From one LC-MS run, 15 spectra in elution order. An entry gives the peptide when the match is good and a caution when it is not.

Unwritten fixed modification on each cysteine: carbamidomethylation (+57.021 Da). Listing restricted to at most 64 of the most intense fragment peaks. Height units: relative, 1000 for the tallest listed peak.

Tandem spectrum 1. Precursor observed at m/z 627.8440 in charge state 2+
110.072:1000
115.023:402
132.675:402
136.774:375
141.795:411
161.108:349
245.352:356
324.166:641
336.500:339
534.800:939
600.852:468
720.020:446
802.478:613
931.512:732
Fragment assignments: y6 at 802.478, y7 +E at 931.512, y8^2+ +H at 534.800, b3 +SVH at 324.166, imm H at 110.072
Candidate sequences: {"SVHELEKSK[Acetyl]R": "possible, 60%", "SVHELEK[Acetyl]SKR": "unlikely, 30%"}
Too few site-determining ions to place the modification firmly.
Taxon: Homo sapiens

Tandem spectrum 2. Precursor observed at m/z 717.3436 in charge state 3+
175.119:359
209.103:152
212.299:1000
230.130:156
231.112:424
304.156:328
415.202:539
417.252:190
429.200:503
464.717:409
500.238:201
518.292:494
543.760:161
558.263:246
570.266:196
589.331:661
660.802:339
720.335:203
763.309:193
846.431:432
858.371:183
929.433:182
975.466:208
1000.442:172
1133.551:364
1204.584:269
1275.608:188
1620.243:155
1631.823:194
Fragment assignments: y1 +R at 175.119, y2 +E at 304.156, y3 +I at 417.252, y4 +T at 518.292, y5 +A at 589.331, y7 +EQ at 846.431, y8 +E at 975.466, y10 +SA at 1133.551, y11 +A at 1204.584, y12 +A at 1275.608, y7-17^2+ at 415.202, b4-17 at 558.263, b5-18 at 720.335, b6-17 at 858.371, b6-18^2+ at 429.200, b7-17 at 929.433, b7-18^2+ at 464.717, b8-17 at 1000.442, b8-18^2+ at 500.238, b9-18^2+ at 543.760, int. HA at 209.103
Candidate sequences: {"QFEK[Acetyl]YHAASAEEQATIER": "confident, 98%"}
Molecular formula: C93H140N26O33 | Taxon: Homo sapiens | Residues whose order the peaks leave open: Q1-H6, S9-A10, E12-Q13

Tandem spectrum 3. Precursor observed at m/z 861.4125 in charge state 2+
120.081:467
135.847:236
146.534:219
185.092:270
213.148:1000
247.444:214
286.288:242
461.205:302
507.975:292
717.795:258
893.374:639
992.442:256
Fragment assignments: y8 at 893.374, y9 +V at 992.442, b2 +SP at 185.092, b4 +FE at 461.205, imm F at 120.081
Candidate sequences: {"SPFEVK[Acetyl]VGTECGNQK": "probable, 90%"}
Molecular formula: C73H116N20O26S | Taxon: Homo sapiens | Residues whose order the peaks leave open: S1-P2, F3-E4, V5-K6, G8-K15

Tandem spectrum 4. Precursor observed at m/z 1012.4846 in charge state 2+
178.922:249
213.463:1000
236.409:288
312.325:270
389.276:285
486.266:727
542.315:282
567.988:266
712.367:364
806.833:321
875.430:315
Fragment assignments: y4 at 486.266, y6 +PE at 712.367, y7 +Y at 875.430
Candidate sequences: {"DAYQEK[Acetyl]TATVYPEPQNK": "possible, 55%", "another sequence or form": "possible, 45%"}

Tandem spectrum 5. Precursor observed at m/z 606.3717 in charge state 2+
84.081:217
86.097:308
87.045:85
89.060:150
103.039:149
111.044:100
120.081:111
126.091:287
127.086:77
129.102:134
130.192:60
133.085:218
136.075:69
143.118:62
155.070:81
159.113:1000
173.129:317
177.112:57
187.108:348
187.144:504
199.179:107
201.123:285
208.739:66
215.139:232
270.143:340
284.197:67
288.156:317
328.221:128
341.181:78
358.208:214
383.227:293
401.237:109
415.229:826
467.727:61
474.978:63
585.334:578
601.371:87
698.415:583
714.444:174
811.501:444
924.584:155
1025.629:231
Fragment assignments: y3 +PNK at 358.208, y4 +G at 415.229, y5 +K[Acetyl] at 585.334, y6 +I at 698.415, y7 +L at 811.501, y8 +L at 924.584, y9 +T at 1025.629, b2 +SV at 187.108, b3 +T at 288.156, b4 +L at 401.237, y1-18 at 129.102, y3-17 at 341.181, b3-18 at 270.143, b4-18 at 383.227, a2 at 159.113, int. VT-28 at 173.129, int. TL-28 at 187.144, int. VT at 201.123, int. TL at 215.139, int. IK[Acetyl] at 284.197, int. TLL at 328.221, imm K-17 at 84.081, imm L/I at 86.097, imm K(ac)-17 at 126.091, imm K(ac) at 143.118
Candidate sequences: {"SVTLLIK[Acetyl]GPNK": "confident, 99%"}
Molecular formula: C55H98N14O16 | Taxon: Homo sapiens | Residues whose order the peaks leave open: S1-V2, P9-K11

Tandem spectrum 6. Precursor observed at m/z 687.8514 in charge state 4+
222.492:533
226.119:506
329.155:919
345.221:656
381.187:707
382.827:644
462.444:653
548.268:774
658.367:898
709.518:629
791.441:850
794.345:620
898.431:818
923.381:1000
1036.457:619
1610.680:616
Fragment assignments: y5 at 548.268, y7 +MD at 794.345, y8 +E at 923.381, y9 +I at 1036.457, b13^2+ at 791.441
Candidate sequences: {"K[Acetyl]LNVTEQEKIDKLMIEMDGTENK": "unlikely, 20%", "KLNVTEQEK[Acetyl]IDKLMIEMDGTENK": "unlikely, 20%", "KLNVTEQEKIDK[Acetyl]LMIEMDGTENK": "unlikely, 20%", "another sequence or form": "possible, 40%"}
Too few site-determining ions to place the modification firmly.

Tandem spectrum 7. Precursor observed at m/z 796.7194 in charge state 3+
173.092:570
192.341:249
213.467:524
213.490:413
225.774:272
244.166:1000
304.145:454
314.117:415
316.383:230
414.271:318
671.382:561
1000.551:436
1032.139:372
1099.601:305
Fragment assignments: y2 +PK at 244.166, y3 +K[Acetyl] at 414.271, y5 +WA at 671.382, y8 +TLD at 1000.551, y9 +V at 1099.601, b3-18 at 314.117, a2 at 173.092
Candidate sequences: {"EAMEDGEIDGNKVTLDWAK[Acetyl]PK": "probable, 90%"}
Molecular formula: C103H162N26O37S | Taxon: Homo sapiens | Residues whose order the peaks leave open: E1-K12, T14-D16, W17-A18, P20-K21

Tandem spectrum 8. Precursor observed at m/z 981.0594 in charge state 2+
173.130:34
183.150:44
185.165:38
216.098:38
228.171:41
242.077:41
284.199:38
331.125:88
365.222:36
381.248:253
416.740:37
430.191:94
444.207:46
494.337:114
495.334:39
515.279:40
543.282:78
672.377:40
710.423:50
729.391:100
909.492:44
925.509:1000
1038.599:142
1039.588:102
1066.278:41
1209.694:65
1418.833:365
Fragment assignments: y6 at 672.377, y7 +G at 729.391, y9 +PV at 925.509, y10 +I at 1038.599, y13 +PIK[Acetyl] at 1418.833, b6 at 543.282, a2 at 185.165, int. SGA at 216.098, int. IK[Acetyl] at 284.199, int. DSGA at 331.125, int. PIK[Acetyl] at 381.248, int. PIK[Acetyl]I at 494.337
Candidate sequences: {"VLDSGAPIK[Acetyl]IPVGPETLGR": "probable, 90%"}
Molecular formula: C88H149N23O27 | Taxon: Homo sapiens | Residues whose order the peaks leave open: V1-A6, P7-K9, P11-V12, P14-R19

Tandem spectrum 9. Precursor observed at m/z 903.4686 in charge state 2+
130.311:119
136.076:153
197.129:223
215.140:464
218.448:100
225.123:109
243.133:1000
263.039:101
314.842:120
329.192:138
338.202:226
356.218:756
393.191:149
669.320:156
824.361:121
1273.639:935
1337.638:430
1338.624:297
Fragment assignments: y3 +AM[Oxidation]R at 393.191, y11 at 1337.638, y11^2+ at 669.320, b2 +EI at 243.133, b3 +L at 356.218, y3-64 at 329.192, y11-64 at 1273.639, b2-18 at 225.123, a2 at 215.140, int. PV at 197.129
Candidate sequences: {"EILIPVFK[Acetyl]NMADAM[Oxidation]R": "probable, 85%", "another sequence or form": "unlikely, 15%"}
Molecular formula: C80H132N20O23S2 | Taxon: Homo sapiens | Residues whose order the peaks leave open: E1-I2, P5-D12, A13-R15

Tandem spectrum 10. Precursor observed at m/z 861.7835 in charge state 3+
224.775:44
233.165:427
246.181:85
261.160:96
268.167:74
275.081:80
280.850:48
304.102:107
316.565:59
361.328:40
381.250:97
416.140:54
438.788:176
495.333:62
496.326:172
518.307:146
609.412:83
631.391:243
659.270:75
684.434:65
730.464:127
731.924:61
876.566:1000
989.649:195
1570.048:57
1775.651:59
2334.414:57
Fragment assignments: y2 +VK at 246.181, y4 +HI at 496.326, y5 +L at 609.412, y7 +PK[Acetyl] at 876.566, y7^2+ at 438.788, y8 +L at 989.649, y8^2+ at 495.333, b2 +FL at 261.160, b6-17 at 659.270, a2 at 233.165, int. PK[Acetyl] at 268.167, int. CN at 275.081, int. LPK[Acetyl] at 381.250, int. DGNE at 416.140, int. PK[Acetyl]LH at 518.307, int. PK[Acetyl]LHI at 631.391, int. PK[Acetyl]LHIV at 730.464
Candidate sequences: {"FLDGNEMTLADCNLLPK[Acetyl]LHIVK": "probable, 90%"}
Molecular formula: C115H187N29O34S2 | Taxon: Homo sapiens | Residues whose order the peaks leave open: F1-L2, D3-L14, P16-K17, H19-I20, V21-K22

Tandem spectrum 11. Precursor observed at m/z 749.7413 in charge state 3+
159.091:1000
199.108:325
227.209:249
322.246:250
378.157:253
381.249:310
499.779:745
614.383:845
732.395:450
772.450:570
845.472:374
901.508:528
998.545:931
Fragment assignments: y5 at 614.383, y7 +SA at 772.450, y8 +E at 901.508, y9 +P at 998.545, y9^2+ at 499.779, b6 at 732.395, b7 +I at 845.472, int. PLK[Acetyl] at 381.249, imm W at 159.091
Candidate sequences: {"KEDLVFIFWAPESAPLK[Acetyl]SK": "likely, 65%", "KEDLVFIFWAPESAPLKSK[Acetyl]": "unlikely, 20%"}
Too few site-determining ions to place the modification firmly.

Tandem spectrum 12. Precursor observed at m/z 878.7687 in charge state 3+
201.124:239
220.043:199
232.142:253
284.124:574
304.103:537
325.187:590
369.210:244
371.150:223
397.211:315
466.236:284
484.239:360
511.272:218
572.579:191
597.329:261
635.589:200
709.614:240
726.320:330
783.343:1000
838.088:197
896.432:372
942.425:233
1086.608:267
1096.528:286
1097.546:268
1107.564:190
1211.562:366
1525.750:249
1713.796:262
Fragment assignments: y2 +GR at 232.142, y4 +FS at 466.236, y6 +ME at 726.320, y7 +G at 783.343, y8 +L at 896.432, y10 +SL at 1096.528, y11 +D at 1211.562, y15 at 1713.796, b2 +LS at 201.124, b5 +PDA at 484.239, b6 +I at 597.329, b10 at 1107.564, int. PDA at 284.124, int. PGK[Acetyl] at 325.187
Candidate sequences: {"LSPDAIPGK[Acetyl]WTSQDSLLGMEFSGR": "confident, 99%"}
Molecular formula: C116H180N30O38S | Taxon: Homo sapiens | Residues whose order the peaks leave open: L1-S2, P3-A5, P7-K9, T11-Q13, S15-L16, M19-E20, F21-S22, G23-R24

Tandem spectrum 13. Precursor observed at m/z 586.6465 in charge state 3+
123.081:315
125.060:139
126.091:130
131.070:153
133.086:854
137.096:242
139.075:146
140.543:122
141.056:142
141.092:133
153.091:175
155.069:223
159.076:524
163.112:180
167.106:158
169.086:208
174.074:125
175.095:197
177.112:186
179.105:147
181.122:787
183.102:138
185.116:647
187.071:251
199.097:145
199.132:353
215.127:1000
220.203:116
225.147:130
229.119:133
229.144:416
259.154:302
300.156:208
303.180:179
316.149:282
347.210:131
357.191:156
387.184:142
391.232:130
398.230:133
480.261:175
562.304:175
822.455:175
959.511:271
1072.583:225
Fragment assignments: y4 at 562.304, y6 +FL at 822.455, y7 +H at 959.511, y7^2+ at 480.261, b2 +DA at 187.071, b3 +L at 300.156, b4 +S at 387.184, a2 at 159.076, imm K(ac)-17 at 126.091
Candidate sequences: {"DALSDLALHFLNK[Acetyl]MK": "probable, 85%", "DALSDLALHFLNKMK[Acetyl]": "unlikely, 10%"}
Too few site-determining ions to place the modification firmly.
Molecular formula: C79H128N20O23S | Taxon: Homo sapiens | Residues whose order the peaks leave open: D1-A2, D5-L8, F10-L11, N12-K15

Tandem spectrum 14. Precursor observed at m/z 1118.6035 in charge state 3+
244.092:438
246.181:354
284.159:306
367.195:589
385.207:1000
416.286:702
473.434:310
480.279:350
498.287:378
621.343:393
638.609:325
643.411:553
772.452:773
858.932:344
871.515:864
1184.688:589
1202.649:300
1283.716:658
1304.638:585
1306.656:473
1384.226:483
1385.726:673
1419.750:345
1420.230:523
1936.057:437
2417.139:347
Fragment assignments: y2 +VK at 246.181, y3 +K[Acetyl] at 416.286, y5 +NL at 643.411, y6 +E at 772.452, y7 +V at 871.515, y10 +EAI at 1184.688, y17 at 1936.057, y26^2+ at 1384.226, y27^2+ +A at 1419.750, b3-18 at 284.159, b4-18 at 385.207, b5-18 at 498.287, int. EN at 244.092
Candidate sequences: {"TLSTIATSTDAASVVHSTDLVVEAIVENLK[Acetyl]VK": "probable, 90%"}
Molecular formula: C146H249N37O52 | Taxon: Homo sapiens | Residues whose order the peaks leave open: T1-I5, T7-V15, H16-V22, E23-I25, N28-L29, V31-K32

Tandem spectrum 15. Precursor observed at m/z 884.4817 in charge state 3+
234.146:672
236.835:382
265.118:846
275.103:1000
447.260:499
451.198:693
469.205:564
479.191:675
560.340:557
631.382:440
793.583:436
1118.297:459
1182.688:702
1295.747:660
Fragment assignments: y2 +SK at 234.146, y4 +NV at 447.260, y5 +I at 560.340, y6 +A at 631.382, y11 at 1182.688, y12 +I at 1295.747, b2-18 at 275.103, b4-18 at 479.191, a2 at 265.118
Candidate sequences: {"EYGFVLLTGAASFIMVAHLAINVSK": "probable, 90%"}
Molecular formula: C124H195N29O33S | Taxon: Homo sapiens | Residues whose order the peaks leave open: E1-F13, M15-L19, N22-V23, S24-K25

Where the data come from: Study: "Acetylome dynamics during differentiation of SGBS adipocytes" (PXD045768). The sample was taken from Homo sapiens. Conditions of this sample: strain: SGBS; material: differentiating adipocytes (cells); treatment: adipogenic differentiation; extract: acetyl-lysine immunoaffinity enriched peptides. Proteolysis: trypsin. Measurements were performed with Q Exactive HF as the instrument.